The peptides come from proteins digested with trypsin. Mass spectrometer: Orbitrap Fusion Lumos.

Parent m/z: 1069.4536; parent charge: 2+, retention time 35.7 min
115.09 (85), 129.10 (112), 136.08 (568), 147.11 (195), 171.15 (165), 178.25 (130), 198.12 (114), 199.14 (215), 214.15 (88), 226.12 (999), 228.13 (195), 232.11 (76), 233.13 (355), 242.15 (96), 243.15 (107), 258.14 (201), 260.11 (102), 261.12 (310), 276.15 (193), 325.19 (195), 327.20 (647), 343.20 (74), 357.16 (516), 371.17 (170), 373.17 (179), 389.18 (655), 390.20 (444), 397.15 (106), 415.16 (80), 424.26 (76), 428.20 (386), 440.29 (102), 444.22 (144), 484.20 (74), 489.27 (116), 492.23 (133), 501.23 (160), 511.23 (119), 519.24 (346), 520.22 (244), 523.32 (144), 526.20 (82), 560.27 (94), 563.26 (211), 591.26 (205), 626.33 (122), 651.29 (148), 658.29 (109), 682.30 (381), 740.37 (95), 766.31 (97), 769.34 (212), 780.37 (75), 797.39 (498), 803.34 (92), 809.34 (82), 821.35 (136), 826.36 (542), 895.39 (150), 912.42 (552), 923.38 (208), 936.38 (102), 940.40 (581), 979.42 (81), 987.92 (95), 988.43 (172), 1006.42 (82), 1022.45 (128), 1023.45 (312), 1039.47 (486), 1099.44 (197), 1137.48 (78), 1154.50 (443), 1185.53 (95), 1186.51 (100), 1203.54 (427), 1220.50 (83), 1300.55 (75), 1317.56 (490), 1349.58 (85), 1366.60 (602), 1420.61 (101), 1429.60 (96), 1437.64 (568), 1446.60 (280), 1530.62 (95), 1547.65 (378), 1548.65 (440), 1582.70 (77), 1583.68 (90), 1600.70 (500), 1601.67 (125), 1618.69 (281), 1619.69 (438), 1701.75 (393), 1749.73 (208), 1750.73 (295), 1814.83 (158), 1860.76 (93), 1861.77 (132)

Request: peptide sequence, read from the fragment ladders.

The precursor m/z of 1069.4536 at charge 2+ translates to a neutral mass of 2136.893 Da.

Stepping through the y ions from the C-terminus, beginning from water plus a proton (19.018):
y1 147.11: +128.09 = K
y2 276.15: +129.04 = E
y3 390.20: +114.05 = N
y4 519.24: +129.04 = E
y5 682.30: +163.06 = Y
y6 769.34: +87.04 = S
y7 826.36: +57.02 = G
y8 940.40: +114.04 = N
y9 1039.47: +99.07 = V
y10 1154.50: +115.03 = D
y11 1317.56: +163.06 = Y
y12 1446.60: +129.04 = E
y13 1547.65: +101.05 = T
y14 1618.69: +71.04 = A
y15 1749.73: +131.04 = M
Whole peptide (MH+) minus the last y ion: 388.17 = an unassigned stretch

From the N-terminus, the b series, with one proton (1.007) as its origin:
b2 261.12: +260.11 = tentatively L/I + M(+15.99), or P + Y, order unknown
b3 389.18: +128.06 = Q
b4 520.22: +131.04 = M
b5 591.26: +71.04 = A
b7 821.35: +230.09 = tentatively E + T, or M + V, order unknown
b9 1099.44: +278.09 = tentatively D + Y, or F + M, or M + M(+15.99), order unknown

Combined: <gap 260.11>QMATEYDVNGSYENEK. These steps give only the mass of each gap.

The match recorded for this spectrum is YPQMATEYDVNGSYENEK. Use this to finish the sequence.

YP accounts for the 260.11 gap (calc. 260.116).
Calculated mass 2136.895 Da; observed 2136.893 Da.

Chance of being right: 0.99
Fragment annotation:
  129.10 y1-H2O
  136.08 immonium Y
  147.11 y1
  198.12 internal PQ-CO
  226.12 internal PQ
  232.11 internal QM-CO
  233.13 a2
  258.14 y2-H2O
  260.11 internal QM
  261.12 b2
  276.15 y2
  357.16 internal PQM
  371.17 b3-H2O
  373.17 y3-NH3
  389.18 b3
  390.20 y3
  428.20 internal PQMA
  492.23 a4
  501.23 y4-H2O
  511.23 y9-H2O²⁺
  519.24 y4
  520.22 b4
  563.26 a5
  591.26 b5
  658.29 internal PQMATE
  682.30 y5
  769.34 y6
  803.34 b7-H2O
  821.35 b7
  826.36 y7
  923.38 y8-NH3
  940.40 y8
  979.42 y17-NH3²⁺
  987.92 y17²⁺
  988.43 y17²⁺ 13C
  1039.47 y9
  1099.44 b9
  1137.48 y10-NH3
  1154.50 y10
  1317.56 y11
  1446.60 y12
  1530.62 y13-NH3
  1547.65 y13
  1548.65 y13 13C
  1618.69 y14
  1619.69 y14 13C
  1749.73 y15
  1750.73 y15 13C
  1860.76 y16-NH3
  1861.77 y16-NH3 13C